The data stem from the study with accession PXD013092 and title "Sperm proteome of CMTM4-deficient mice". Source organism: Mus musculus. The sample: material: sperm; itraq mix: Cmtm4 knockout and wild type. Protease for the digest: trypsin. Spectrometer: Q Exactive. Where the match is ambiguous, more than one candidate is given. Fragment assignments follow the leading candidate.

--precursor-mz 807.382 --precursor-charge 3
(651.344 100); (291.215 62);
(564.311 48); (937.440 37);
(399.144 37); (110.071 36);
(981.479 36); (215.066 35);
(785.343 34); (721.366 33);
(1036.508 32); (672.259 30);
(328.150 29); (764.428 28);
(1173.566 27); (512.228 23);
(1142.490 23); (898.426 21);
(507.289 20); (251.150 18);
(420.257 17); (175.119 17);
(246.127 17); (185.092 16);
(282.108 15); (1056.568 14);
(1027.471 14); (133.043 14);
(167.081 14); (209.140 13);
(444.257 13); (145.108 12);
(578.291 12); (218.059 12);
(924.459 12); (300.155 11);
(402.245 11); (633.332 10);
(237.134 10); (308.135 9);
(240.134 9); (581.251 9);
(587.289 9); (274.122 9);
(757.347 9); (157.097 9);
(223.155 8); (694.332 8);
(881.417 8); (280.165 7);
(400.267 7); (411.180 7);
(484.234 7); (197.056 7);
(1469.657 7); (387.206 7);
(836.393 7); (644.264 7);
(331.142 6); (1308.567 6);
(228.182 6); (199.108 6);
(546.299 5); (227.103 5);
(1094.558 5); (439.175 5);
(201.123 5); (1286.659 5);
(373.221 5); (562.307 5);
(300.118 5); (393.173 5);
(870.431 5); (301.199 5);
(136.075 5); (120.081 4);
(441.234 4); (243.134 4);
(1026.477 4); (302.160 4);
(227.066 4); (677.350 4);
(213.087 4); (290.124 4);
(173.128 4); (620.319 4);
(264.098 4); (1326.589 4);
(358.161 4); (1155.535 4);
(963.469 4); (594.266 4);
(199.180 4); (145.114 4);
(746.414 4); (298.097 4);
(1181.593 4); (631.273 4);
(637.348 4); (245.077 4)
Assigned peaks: 651.34 = y(5), 291.22 = y(1), 564.31 = y(4), 399.14 = b(3), 110.07 = imm(H), 981.48 = y(8), 785.34 = b(6), 672.26 = b(5), 764.43 = y(6), 512.23 = b(4), 1142.49 = b(9), 898.43 = b(7), 507.29 = y(3), 251.15 = int. HL, 420.26 = y(2), 246.13 = int. LC[Carbamidomethyl]-CO, 185.09 = int. PS, 282.11 = int. DPS-H2O, 1027.47 = b(8), 133.04 = imm(C(cam)), 167.08 = int. PS-H2O, 145.11 = cleaved tag, 218.06 = int. GC[Carbamidomethyl], 924.46 = y(7), 402.25 = y(2)-H2O, 633.33 = y(5)-H2O, 274.12 = int. LC[Carbamidomethyl], 757.35 = a(6), 157.10 = int. PS-CO, 223.16 = int. HL-CO, 411.18 = int. C[Carbamidomethyl]HL, 484.23 = a(4), 387.21 = int. LC[Carbamidomethyl]L, 644.26 = a(5), 331.14 = int. LGC[Carbamidomethyl], 1308.57 = b(11)-H2O, 546.30 = y(4)-H2O, 1094.56 = y(9), 201.12 = int. SL, 300.12 = int. DPS, 393.17 = b(6)²⁺, 870.43 = a(7), 243.13 = int. LE, 227.07 = int. ED-H2O, 213.09 = int. DP, 173.13 = int. SL-CO, 1326.59 = b(11), 358.16 = int. LED, 963.47 = y(8)-H2O, 746.41 = y(6)-H2O, 298.10 = int. C[Carbamidomethyl]H, 1181.59 = y(10), 245.08 = int. ED
Suggested sequence: TC[Carbamidomethyl]HLC[Carbamidomethyl]LLEDPSLGC[Carbamidomethyl]ISGSEK[iTRAQ4plex]
Posterior probability: 0.99
Could also be: none in contention
Modifications: carbamidomethylation on C2, carbamidomethylation on C5, carbamidomethylation on C14 and an iTRAQ 4-plex tag on K20 | Calculated mass: 2419.1304 Da | Protein's organism: Mus musculus | Neutral mass: 2419.124 Da